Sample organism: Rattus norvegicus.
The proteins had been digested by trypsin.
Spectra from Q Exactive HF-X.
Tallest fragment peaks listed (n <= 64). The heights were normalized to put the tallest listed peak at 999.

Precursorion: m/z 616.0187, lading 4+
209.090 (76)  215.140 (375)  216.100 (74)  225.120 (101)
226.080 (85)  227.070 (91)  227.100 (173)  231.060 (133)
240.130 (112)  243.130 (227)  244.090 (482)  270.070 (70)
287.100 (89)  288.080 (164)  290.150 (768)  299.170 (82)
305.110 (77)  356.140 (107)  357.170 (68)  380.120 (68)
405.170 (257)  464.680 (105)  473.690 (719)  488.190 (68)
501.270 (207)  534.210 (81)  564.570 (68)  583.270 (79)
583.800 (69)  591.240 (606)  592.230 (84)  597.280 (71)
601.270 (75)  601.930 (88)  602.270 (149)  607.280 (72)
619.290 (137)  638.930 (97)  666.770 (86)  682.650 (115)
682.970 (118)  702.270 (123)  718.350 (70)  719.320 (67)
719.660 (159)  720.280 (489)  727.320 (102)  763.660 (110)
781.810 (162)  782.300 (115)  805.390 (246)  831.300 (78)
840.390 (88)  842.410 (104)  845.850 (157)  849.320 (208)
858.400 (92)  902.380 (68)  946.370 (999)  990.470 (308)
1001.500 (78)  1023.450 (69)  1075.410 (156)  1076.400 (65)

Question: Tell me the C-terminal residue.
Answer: Arginine (R)

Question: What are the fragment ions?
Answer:
290.150: y2
405.170: y3
534.210: y4
591.240: y5
720.280: y6
849.320: y7
946.370: y8
473.690: y8^2+
1075.410: y9
602.270: y10^2+
666.770: y11^2+
781.810: y13^2+
845.850: y14^2+
902.380: y15^2+
601.930: y15^3+
1023.450: y17^2+
682.650: y17^3+
763.660: y19^3+
288.080: b3
702.270: y6-H2O
831.300: y7-H2O
464.680: y8-H2O^2+
270.070: b3-H2O
209.090: int EP-H2O
225.120: int LE-H2O
227.100: int EP
231.060: int DD
243.130: int LE
244.090: int DQ
356.140: int EPE

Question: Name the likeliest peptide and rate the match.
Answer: GDDQLELKDDEKEPEEGEDDR - almost certain

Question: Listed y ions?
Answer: y2, y3, y4, y5, y6, y7, y8, y9, y10, y11, y13, y14, y15, y17 and y19.

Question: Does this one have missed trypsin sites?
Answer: 2 left uncut: after K8 and K12.